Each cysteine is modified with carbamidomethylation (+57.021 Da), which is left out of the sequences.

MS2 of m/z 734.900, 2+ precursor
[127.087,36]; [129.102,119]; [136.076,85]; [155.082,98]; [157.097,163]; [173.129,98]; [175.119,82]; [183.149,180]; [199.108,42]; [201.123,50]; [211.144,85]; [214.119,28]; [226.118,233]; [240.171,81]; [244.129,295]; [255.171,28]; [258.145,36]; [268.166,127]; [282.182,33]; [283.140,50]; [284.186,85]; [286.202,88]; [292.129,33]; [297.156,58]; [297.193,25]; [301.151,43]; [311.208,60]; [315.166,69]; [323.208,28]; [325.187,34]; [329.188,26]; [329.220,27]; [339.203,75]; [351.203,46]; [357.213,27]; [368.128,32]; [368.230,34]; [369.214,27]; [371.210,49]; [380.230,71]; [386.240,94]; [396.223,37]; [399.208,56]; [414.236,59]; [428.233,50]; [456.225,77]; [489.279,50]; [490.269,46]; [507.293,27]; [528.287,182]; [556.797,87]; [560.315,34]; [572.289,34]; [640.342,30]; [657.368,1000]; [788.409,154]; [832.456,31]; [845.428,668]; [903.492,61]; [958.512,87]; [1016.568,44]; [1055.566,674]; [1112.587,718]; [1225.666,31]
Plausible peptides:
* GVSLGPIGMPAGSAVR (confidence 0.99)
Calculated mass: 1467.7868 Da; Bond coverage: 11 of 15; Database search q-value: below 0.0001; From protein: Alginate export domain-containing protein (MXAN_0219, Q1DFS2); Location: 140-155; Protein's organism: Myxococcus xanthus; Residues whose order the peaks leave open: G1-V2, G12-V15
Peak assignments:
[127.087,36] internal GP-CO; [129.102,119] a2; [136.076,85] none; [155.082,98] internal GP; [157.097,163] b2; [173.129,98] internal SL-CO; [175.119,82] y1; [183.149,180] internal PI-CO; [199.108,42] none; [201.123,50] internal SL; [211.144,85] internal PI; [214.119,28] none; [226.118,233] b3-H2O; [240.171,81] none; [244.129,295] b3; [255.171,28] none; [258.145,36] internal SLG; [268.166,127] internal LGP; [282.182,33] none; [283.140,50] none; [284.186,85] none; [286.202,88] none; [292.129,33] none; [297.156,58] none; [297.193,25] none; [301.151,43] none; [311.208,60] none; [315.166,69] internal GSAV; [323.208,28] none; [325.187,34] internal GPIG; [329.188,26] none; [329.220,27] a4; [339.203,75] b4-H2O; [351.203,46] none; [357.213,27] b4; [368.128,32] none; [368.230,34] none; [369.214,27] none; [371.210,49] none; [380.230,71] none; [386.240,94] a5; [396.223,37] b5-H2O; [399.208,56] internal PIGM; [414.236,59] b5; [428.233,50] none; [456.225,77] none; [489.279,50] y5; [490.269,46] none; [507.293,27] none; [528.287,182] y11^2+; [556.797,87] y12^2+; [560.315,34] y6; [572.289,34] none; [640.342,30] y7-NH3; [657.368,1000] y7; [788.409,154] y8; [832.456,31] none; [845.428,668] y9; [903.492,61] none; [958.512,87] y10; [1016.568,44] none; [1055.566,674] y11; [1112.587,718] y12; [1225.666,31] y13
Apparently also in the isolation window: GAYYLADTLAVSAR, charge 2, m/z 735.88; its peaks: b3 292.129, y8 832.456, y9 903.492, y10 1016.568

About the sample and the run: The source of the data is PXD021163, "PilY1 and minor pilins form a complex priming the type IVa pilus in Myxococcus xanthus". Taxon: Myxococcus xanthus DK 1622. Sample conditions: strain: DK1622 derivative. Digestion protease: trypsin. These spectra were measured on Q Exactive.